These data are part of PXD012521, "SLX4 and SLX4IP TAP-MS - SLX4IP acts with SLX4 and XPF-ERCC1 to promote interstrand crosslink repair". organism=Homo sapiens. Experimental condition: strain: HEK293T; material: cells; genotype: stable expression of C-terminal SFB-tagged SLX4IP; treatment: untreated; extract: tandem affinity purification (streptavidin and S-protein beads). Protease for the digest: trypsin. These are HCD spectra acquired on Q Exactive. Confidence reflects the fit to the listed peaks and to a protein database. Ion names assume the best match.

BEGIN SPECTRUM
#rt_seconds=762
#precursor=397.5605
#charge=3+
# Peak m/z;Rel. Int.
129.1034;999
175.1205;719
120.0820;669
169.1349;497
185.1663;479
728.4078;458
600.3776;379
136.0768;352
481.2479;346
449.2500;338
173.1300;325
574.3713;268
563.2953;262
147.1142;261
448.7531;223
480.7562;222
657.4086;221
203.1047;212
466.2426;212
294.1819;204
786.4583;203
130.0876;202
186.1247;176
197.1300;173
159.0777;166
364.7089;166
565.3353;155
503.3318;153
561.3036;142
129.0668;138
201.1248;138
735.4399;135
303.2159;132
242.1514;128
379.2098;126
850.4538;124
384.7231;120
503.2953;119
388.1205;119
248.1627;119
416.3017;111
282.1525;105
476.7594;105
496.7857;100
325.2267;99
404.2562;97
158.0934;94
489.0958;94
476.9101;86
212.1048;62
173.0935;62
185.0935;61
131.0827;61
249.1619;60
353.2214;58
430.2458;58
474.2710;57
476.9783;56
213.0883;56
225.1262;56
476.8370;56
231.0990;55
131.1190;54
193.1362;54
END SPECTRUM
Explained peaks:
- y1, 175.1205
- y2, 303.2159
- y3, 416.3017
- y4, 503.3318
- y5, 574.3713
- y7, 850.4538
- y1-NH3, 158.0934
- y6-CH4SO, 657.4086
- y7-CH4SO, 786.4583
- y8-H2O(2+), 480.7562
- y8-NH3(2+), 481.2479
- a2, 185.1663
Sequence: VLQEM(ox)ASLKR (confidence 99%)
PTMs: oxidation on M5
Molecular formula: C50H91N15O16S
Theoretical neutral mass: 1189.6489 Da
Error: +9.0 ppm
Bond coverage: 6 of 9
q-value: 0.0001
Protein match: Putative ATP-dependent RNA helicase DHX57 (DHX57, Q6P158)
Location: 1155-1164
Measured neutral mass: 1189.660 Da
Residues the ladder does not order: V1-Q3, E4-M5